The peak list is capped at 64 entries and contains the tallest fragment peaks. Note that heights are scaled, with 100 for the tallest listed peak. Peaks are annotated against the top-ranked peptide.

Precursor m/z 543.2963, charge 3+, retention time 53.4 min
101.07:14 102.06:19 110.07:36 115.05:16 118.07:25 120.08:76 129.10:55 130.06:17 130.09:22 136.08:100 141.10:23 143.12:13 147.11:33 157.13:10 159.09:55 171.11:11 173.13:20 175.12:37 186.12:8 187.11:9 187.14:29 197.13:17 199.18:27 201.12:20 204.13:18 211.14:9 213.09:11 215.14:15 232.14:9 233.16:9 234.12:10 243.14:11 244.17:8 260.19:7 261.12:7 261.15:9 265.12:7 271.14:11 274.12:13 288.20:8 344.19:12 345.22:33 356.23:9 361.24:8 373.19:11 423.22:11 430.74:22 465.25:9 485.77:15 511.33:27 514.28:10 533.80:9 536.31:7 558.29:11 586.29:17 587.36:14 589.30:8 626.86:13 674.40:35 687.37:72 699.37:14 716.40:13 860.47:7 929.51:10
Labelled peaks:
129.10,y1-H2O+
130.09,y1-NH3+
136.08,immonium Y
147.11,y1+
260.19,y2+
261.12,b2+
344.19,y6++
361.24,y3+
423.22,int PDPL
465.25,y7++
536.31,int PDPLI
558.29,a5+
586.29,b5+
626.86,y10++
687.37,y6+
699.37,b6+
929.51,y7+
Top candidate: YPDPLIK[+114.0429]PNDTIK, probability 99%
Modifications: a diglycine remnant of ubiquitin on K7 | Molecular formula: C74H118N18O23 | Mass error: +3.3 ppm | Explained intensity: 33% | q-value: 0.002 | Precursor neutral mass: 1626.867 Da

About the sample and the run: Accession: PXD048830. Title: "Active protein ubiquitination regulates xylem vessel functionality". The sample is from Arabidopsis thaliana. Experimental condition: material: seedling; treatment: dexamethasone (DEX); dose: 10 uM; time: 6 h; medium: Murashige and Skoog medium; extract: ubiquitin remnant (K-ε-GG) peptide immunoprecipitation. Digest: trypsin. Fragmentation: HCD; instrument: Q Exactive Plus.